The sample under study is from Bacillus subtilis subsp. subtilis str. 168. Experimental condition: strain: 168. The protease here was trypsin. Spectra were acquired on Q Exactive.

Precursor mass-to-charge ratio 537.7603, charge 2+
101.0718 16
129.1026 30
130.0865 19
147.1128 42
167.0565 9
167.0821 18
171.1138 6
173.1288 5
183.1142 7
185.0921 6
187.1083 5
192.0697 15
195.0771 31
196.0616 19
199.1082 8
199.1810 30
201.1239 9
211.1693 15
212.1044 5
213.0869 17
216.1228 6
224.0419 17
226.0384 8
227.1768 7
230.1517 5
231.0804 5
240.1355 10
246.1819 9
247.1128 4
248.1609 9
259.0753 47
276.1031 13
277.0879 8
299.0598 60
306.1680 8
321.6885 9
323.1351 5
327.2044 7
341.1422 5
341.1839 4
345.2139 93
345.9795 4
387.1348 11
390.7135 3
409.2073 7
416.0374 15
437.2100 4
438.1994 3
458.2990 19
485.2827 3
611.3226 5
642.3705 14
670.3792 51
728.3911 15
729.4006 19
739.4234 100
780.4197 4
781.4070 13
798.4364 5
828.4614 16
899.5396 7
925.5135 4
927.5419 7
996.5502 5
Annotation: 147.1128 [y1 +K], 248.1609 [y2 +T], 345.2139 [y3 +P], 458.2990 [y4 +I], 670.3792 [y6 +PD], 798.4364 [y7 +Q], 277.0879 [b2 +EM(+15.99)], 129.1026 [y1-H2O], 130.0865 [y1-NH3], 230.1517 [y2-H2O], 327.2044 [y3-H2O], 780.4197 [y7-H2O], 781.4070 [y7-NH3], 390.7135 [y7-H2O^2+], 213.0869 [b2-CH4SO], 259.0753 [b2-H2O], 387.1348 [b3-H2O], 438.1994 [b4-CH4SO], 101.0718 [immonium Q]
Shortlist:
1. EM(+15.99)QPDIPTK (very high)
Elemental formula: C45H75N11O17S; Calculated mass: 1073.5063 Da; Intensity explained: 41%; Bonds covered: 6 of 8; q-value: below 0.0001; Protein match: Lipoyl synthase (lipA, O32129); Protein's organism: Bacillus subtilis